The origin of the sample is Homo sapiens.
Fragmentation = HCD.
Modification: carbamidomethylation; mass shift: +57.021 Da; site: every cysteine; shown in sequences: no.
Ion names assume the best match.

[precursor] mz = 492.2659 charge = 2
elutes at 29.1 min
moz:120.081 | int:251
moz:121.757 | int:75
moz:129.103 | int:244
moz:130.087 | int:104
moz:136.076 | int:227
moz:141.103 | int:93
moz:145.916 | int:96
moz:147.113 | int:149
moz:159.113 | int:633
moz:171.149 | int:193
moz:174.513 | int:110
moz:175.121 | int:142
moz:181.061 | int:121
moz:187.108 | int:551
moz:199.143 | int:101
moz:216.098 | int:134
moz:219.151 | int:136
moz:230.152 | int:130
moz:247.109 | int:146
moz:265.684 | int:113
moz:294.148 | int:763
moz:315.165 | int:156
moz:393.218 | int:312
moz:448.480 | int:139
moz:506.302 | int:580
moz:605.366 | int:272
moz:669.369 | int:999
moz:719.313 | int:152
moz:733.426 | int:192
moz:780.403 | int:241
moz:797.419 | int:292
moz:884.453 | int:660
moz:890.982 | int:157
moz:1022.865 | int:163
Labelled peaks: 147.113 -> y1, 294.148 -> y2, 393.218 -> y3, 506.302 -> y4, 669.369 -> y5, 797.419 -> y6, 884.453 -> y7, 187.108 -> b2, 315.165 -> b3, 129.103 -> y1-H2O, 130.087 -> y1-NH3, 230.152 -> y2-CH4SO, 605.366 -> y5-CH4SO, 733.426 -> y6-CH4SO, 780.403 -> y6-NH3, 159.113 -> a2, 216.098 -> internal SQ, 136.076 -> immonium Y
Shortlist: {"VSQYLVM(ox)K": 0.99}
Mods: oxidation on M7
Chemical formula: C44H74N10O13S
Theoretical neutral mass: 982.5158 Da
Error: +1.5 ppm
Share of listed intensity explained: 75%
Neutral mass: 982.517 Da
Order not shown by the fragments: none